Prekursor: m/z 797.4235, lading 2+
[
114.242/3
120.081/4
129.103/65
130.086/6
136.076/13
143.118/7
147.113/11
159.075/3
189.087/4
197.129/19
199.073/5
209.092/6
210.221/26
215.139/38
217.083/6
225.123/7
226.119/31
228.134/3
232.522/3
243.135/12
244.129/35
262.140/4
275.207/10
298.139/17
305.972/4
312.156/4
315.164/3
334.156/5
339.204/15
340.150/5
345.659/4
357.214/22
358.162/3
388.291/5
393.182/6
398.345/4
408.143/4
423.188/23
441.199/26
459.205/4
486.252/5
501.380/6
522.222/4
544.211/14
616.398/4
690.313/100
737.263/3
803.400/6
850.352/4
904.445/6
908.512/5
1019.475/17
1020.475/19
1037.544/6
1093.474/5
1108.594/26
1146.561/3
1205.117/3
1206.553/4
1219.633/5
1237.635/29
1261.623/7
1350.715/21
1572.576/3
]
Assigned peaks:
| m/z | ion |
|---|---|
| 129.103 | y1-H2O |
| 130.086 | y1-NH3 |
| 136.076 | immonium Y |
| 147.113 | y1 |
| 226.119 | b2-H2O |
| 244.129 | b2 |
| 275.207 | y2 |
| 339.204 | b3-H2O |
| 340.150 | int. EDL-H2O |
| 357.214 | b3 |
| 358.162 | int. EDL |
| 388.291 | y3 |
| 408.143 | int. YED |
| 486.252 | b4 |
| 501.380 | y4 |
| 616.398 | y5 |
| 908.512 | y7 |
| 1037.544 | y8 |
| 1093.474 | b9 |
| 1108.594 | y9 |
| 1206.553 | b10 |
| 1219.633 | y10-H2O |
| 1237.635 | y10 |
| 1350.715 | y11 |
Matches:
1. DKIEAEYEDLIKK - 99%
Mods: none
Monoisotopic mass: 1592.8298 Da
Precursor error: +1.7 ppm
Taxon: Clostridioides difficile

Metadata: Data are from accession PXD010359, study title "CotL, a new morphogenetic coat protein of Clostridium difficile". The sample was sourced from Clostridioides difficile 630. Enzyme: trypsin. Note that the data were acquired on Q Exactive HF with HCD fragmentation.